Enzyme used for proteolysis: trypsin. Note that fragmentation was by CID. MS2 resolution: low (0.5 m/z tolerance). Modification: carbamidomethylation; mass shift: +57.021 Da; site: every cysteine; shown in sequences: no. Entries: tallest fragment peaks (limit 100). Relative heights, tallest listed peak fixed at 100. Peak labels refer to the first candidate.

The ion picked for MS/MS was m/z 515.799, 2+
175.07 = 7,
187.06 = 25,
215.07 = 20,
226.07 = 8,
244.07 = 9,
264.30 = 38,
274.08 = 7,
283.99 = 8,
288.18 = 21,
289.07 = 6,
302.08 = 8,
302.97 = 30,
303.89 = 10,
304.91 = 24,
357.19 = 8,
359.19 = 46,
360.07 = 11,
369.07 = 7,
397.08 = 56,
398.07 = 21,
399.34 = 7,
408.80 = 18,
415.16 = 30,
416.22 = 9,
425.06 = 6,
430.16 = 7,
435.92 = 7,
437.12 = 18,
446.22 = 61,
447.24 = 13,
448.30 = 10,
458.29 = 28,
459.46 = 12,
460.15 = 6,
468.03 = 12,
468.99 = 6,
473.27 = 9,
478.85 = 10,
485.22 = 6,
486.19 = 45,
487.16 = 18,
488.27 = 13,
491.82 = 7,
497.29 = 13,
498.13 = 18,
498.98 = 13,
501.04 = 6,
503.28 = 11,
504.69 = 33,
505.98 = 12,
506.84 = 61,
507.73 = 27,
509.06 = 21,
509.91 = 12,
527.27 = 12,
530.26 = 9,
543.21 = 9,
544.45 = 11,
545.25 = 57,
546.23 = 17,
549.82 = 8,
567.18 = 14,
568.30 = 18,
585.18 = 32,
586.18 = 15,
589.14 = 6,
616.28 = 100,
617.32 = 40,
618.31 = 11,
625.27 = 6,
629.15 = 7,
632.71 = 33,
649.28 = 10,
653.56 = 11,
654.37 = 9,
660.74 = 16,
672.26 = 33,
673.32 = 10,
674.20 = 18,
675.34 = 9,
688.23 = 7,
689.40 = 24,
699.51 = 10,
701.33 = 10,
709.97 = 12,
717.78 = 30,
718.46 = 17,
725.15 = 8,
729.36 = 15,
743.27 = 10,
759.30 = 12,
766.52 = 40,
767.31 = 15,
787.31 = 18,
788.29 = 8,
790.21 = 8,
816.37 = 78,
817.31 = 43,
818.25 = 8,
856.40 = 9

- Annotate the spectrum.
  y1	175.07
y2	288.18
y3	359.19
y4	446.22
y5	545.25
y6	616.28
y7	729.36
y8	816.37
y8(2+)	408.80
b2	215.07
b3	302.08
b4	415.16
b5	486.19
b6	585.18
b7	672.26
b8	743.27
b9	856.40
y5-H2O	527.27
b3-H2O	283.99
b4-H2O	397.08
b6-H2O	567.18
a2	187.06
a3	274.08
parent-H2O(2+)	506.84
y3+i	360.07
b4-H2O+i	398.07
b4+i	416.22
y4+i	447.24
b5+i	487.16
y5+i	546.23
b6+i	586.18
y6+i	617.32
b7+i	673.32
y8+i	817.31

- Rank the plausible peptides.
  {"DVSIAVSALR": "confident"}

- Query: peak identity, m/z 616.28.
  The peak at m/z 616.28 is assigned to y6, which represents the last 6 residues (AVSALR), charge 1+.

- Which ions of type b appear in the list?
  b2, b3, b4, b5, b6, b7, b8 and b9.